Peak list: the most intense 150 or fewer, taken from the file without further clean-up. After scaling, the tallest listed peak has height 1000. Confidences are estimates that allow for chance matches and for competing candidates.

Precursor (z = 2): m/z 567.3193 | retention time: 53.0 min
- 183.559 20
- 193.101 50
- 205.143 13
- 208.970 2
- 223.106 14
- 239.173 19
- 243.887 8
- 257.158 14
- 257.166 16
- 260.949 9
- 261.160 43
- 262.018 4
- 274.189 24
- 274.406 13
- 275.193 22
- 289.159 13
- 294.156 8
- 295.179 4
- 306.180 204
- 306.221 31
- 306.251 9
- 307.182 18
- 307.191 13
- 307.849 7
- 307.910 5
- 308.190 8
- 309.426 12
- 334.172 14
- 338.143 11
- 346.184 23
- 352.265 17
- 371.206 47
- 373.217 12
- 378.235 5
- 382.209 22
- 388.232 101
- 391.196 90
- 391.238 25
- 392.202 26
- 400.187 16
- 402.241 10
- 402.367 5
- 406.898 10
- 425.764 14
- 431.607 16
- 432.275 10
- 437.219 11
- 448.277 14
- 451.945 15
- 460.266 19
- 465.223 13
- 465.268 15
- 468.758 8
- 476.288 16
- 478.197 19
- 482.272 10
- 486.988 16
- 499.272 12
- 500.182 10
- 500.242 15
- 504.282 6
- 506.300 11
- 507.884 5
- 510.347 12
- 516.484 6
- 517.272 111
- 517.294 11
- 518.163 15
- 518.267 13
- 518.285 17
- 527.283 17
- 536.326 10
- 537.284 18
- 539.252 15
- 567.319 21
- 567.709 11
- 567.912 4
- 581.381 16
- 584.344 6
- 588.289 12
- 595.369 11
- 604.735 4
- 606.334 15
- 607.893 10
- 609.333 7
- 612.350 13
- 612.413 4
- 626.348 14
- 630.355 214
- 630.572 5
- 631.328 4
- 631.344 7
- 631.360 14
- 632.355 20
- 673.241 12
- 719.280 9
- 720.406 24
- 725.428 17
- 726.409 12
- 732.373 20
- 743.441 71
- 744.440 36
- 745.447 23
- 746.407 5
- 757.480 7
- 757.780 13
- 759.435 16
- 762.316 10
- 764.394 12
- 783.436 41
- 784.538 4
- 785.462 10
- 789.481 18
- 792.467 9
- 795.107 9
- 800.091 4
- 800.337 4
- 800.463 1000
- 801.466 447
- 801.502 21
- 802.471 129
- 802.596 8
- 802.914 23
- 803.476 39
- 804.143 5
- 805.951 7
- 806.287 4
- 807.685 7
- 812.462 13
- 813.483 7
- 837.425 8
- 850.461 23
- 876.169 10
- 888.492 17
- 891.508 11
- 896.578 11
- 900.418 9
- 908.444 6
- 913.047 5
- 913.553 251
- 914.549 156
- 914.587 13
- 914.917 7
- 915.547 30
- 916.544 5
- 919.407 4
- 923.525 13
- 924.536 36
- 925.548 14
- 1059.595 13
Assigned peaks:
274.189	y2
388.232	y3
517.272	y4
630.355	y5
743.441	y6
800.463	y7
913.553	y8
334.172	b2
391.196	b3
504.282	b4
746.407	b6
257.158	y2-17
371.206	y3-17
499.272	y4-18
500.242	y4-17
612.350	y5-18
725.428	y6-18
726.409	y6-17
783.436	y7-17
448.277	y8-18^2
306.180	a2
476.288	a4
567.319	p^2
307.182	a2 13C
392.202	b3 13C
744.440	y6 13C
745.447	y6 13C2
801.466	y7 13C
802.471	y7 13C2
803.476	y7 13C3
914.549	y8 13C
915.547	y8 13C2
916.544	y8 13C3
Sequences that fit:
1) (+57.02)-YLGLLENVR [0.90]
Chemical formula: C51H84N14O15
Precursor error: -0.0 ppm
Backbone bonds with an ion: 7 of 8
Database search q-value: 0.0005
Observed mass: 1132.624 Da

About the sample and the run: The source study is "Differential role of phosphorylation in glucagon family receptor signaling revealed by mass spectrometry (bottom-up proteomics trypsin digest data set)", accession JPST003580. The material is from Homo sapiens. Sample details: strain: FreeStyle 293-F; material: cells; treatment: vehicle (DMSO); time: 10 min. Proteins were subjected to digestion with trypsin.